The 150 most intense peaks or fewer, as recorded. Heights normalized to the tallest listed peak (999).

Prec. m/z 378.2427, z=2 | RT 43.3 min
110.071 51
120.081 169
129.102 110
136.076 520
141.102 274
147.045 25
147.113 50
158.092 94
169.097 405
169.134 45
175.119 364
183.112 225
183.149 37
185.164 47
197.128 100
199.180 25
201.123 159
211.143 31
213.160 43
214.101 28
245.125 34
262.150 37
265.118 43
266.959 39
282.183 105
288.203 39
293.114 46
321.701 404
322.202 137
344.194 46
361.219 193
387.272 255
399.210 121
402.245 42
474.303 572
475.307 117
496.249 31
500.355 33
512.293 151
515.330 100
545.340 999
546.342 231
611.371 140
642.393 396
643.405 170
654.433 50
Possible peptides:
1. IPAIVSR - very strong
Mods: none
Theoretical neutral mass: 754.4701 Da
Matched intensity: 62%
Fragment annotation:
141.102: int PA-CO
158.092: y1-NH3
169.097: int PA
175.119: y1
183.149: a2
185.164: int IV-CO
211.143: b2
213.160: int IV
245.125: y2-NH3
262.150: y2
282.183: b3
321.701: y6²⁺
322.202: y6²⁺+i
344.194: y3-NH3
361.219: y3
474.303: y4
475.307: y4+i
545.340: y5
546.342: y5+i
642.393: y6

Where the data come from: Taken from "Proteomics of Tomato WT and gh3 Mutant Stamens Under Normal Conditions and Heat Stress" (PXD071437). The biological source of the sample is Solanum lycopersicum. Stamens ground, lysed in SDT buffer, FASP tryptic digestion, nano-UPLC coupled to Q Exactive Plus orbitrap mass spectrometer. Recorded for this sample: strain: Micro-Tom; material: stamens from 10 mm floral buds. Proteolysis was carried out with trypsin.